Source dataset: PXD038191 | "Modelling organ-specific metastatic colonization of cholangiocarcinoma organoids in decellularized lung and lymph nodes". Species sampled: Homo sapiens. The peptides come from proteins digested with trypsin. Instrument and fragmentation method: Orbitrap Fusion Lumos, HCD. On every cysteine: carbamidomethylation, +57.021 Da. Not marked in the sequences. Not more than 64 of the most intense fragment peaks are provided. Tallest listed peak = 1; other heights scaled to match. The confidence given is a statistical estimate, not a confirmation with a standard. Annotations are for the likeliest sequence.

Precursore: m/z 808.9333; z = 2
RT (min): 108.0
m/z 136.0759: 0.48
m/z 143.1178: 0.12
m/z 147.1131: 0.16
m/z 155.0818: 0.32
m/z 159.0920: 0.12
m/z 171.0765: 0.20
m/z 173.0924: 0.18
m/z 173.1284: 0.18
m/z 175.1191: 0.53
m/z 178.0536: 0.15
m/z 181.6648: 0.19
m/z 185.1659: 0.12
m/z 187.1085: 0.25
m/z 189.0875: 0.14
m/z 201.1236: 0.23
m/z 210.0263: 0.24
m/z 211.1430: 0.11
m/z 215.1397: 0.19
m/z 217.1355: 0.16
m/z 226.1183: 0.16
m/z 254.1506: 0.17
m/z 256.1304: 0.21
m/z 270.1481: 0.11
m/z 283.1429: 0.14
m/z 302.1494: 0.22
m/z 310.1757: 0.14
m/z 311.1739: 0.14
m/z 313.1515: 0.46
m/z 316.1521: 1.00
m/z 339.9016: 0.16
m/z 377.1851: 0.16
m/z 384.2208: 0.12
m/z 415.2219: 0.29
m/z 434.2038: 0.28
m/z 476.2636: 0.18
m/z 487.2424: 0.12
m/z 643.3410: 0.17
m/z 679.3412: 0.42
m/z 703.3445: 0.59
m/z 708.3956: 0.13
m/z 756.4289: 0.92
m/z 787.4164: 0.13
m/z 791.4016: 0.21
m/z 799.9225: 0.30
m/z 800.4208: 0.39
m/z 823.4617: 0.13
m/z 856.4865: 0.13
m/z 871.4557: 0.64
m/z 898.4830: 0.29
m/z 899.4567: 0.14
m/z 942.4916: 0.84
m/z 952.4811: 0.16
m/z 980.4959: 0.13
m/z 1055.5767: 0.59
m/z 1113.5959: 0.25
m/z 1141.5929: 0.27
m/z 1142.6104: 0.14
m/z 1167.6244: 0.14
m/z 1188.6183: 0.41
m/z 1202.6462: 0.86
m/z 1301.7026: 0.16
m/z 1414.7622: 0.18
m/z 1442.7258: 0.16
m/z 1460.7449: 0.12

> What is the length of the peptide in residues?
The peptide is 14 residues long.

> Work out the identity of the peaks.
487.2424 y4, 643.3410 y5 +R, 756.4289 y6 +L, 871.4557 y7 +D, 942.4916 y8 +A, 1055.5767 y9 +L, 1202.6462 y10 +F, 316.1521 b3 +SDL, 415.2219 b4 +V, 1113.5959 b10-NH3, 799.9225 precursor-H2O²⁺, 800.4208 precursor-NH3²⁺

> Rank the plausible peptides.
SDLVFLADLRPEEI 99%

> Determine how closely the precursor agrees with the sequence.
A theoretical m/z of 808.9301 puts the error at +3.9 ppm.

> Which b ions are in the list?
b3 and b4.

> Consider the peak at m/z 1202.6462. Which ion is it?
The ion y10 accounts for m/z 1202.6462: the last 10 residues (FLADLRPEEI), charge 1+.